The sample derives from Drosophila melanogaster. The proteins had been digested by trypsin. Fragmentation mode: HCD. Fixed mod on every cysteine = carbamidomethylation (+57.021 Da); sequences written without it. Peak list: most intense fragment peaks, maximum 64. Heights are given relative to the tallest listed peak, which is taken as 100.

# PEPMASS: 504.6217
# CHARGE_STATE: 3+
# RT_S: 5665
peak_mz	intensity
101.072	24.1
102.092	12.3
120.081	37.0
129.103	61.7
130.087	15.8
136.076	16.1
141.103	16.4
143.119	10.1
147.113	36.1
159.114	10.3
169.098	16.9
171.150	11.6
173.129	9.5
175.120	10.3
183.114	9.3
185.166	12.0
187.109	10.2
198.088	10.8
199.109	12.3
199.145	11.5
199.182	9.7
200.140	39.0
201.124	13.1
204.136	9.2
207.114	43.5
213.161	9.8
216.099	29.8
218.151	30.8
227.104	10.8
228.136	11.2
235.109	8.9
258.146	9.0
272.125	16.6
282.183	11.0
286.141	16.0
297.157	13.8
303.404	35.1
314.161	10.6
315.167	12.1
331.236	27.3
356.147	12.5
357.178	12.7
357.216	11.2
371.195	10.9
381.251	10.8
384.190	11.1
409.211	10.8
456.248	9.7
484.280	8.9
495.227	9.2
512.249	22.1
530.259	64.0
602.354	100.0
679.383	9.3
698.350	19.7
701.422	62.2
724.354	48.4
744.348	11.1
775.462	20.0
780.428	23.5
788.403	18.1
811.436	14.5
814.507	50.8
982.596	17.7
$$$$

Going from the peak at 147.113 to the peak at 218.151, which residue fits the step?
Measured gap 71.038 versus residue mass 71.037: a match to alanine (A).

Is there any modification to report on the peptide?
No modification to report.

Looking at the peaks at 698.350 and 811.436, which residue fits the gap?
The separation is 113.086, consistent with leucine or isoleucine (L/I) at residue mass 113.084.

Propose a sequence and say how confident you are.
VSQSQPALVVGDIAK
P(correct): 99%
Close rivals: none

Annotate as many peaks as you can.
[(101.072, "imm. Q"), (129.103, "y1-18"), (130.087, "y1-17"), (147.113, "y1"), (159.114, "a2"), (169.098, "b2-18"), (171.150, "VV-28 internal"), (185.166, "LV-28 internal"), (187.109, "b2"), (198.088, "SQ-18 internal"), (199.145, "VV internal"), (200.140, "y2-18"), (201.124, "y2-17"), (213.161, "LV internal"), (216.099, "SQ internal"), (218.151, "y2"), (272.125, "VGD internal"), (282.183, "PAL internal"), (286.141, "GDI internal"), (297.157, "b3-18"), (315.167, "b3"), (331.236, "y3"), (357.178, "GDIA internal"), (371.195, "VVGD internal"), (381.251, "PALV internal"), (384.190, "b4-18"), (512.249, "b5-18"), (530.259, "b5"), (602.354, "y6"), (698.350, "b7"), (701.422, "y7"), (811.436, "b8"), (814.507, "y8"), (982.596, "y10")]

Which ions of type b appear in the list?
b2, b3, b5, b7 and b8.

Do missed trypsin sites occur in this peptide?
No missed sites.

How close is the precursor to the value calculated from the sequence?
The m/z should be 504.6191 in theory, so the error is +5.1 ppm.